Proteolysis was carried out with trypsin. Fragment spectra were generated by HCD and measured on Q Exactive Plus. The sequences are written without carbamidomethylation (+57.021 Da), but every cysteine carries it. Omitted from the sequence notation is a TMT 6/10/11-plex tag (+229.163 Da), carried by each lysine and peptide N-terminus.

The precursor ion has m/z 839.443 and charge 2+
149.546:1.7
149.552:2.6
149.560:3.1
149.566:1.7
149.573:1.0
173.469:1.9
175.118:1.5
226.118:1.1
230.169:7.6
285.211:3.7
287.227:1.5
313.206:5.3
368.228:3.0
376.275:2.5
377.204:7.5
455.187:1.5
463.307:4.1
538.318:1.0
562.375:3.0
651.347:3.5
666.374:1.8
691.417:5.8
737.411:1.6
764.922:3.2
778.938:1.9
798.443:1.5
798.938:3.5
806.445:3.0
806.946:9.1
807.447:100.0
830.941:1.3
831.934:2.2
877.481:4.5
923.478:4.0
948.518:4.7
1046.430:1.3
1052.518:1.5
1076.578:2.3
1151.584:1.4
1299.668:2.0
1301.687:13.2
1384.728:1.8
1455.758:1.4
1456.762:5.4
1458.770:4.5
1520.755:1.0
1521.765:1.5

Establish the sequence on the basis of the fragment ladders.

Neutral precursor mass: 1676.871 Da, from m/z 839.443 at charge 2+.

y ions in order from the C-terminus, measured from water plus a proton (19.018):
y1 376.275: +357.257 = K(+229.16)
y2 463.307: +87.032 = S
y3 562.375: +99.068 = V
y4 691.417: +129.042 = E
y5 806.445: +115.028 = D
y6 877.481: +71.036 = A
y7 948.518: +71.037 = A
y8 1076.578: +128.060 = Q
y10 1301.687: +225.109 = a gap (could be P + Q, in either order)
From the last y ion to the intact peptide (MH+): 376.19 = M(+15.99) with the terminal +229.16

These steps get as far as M[+15.9949][gap 225.109]QAADEVSK, leaving the gaps open.

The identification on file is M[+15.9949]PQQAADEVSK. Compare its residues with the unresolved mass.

The gap of 225.109 is PQ, calculated 225.111.
The peptide's calculated mass is 1676.881 Da.

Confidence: very high, 99%
Marked peaks: 230.169 -> whole tag; 376.275 -> y(1); 377.204 -> b(1); 463.307 -> y(2); 538.318 -> b(3)-64; 562.375 -> y(3); 651.347 -> y(10)(2+); 666.374 -> b(4)-64; 691.417 -> y(4); 737.411 -> b(5)-64; 806.445 -> y(5); 807.447 -> prec-64(2+); 877.481 -> y(6); 923.478 -> b(7)-64; 948.518 -> y(7); 1052.518 -> b(8)-64; 1076.578 -> y(8); 1151.584 -> b(9)-64; 1301.687 -> y(10)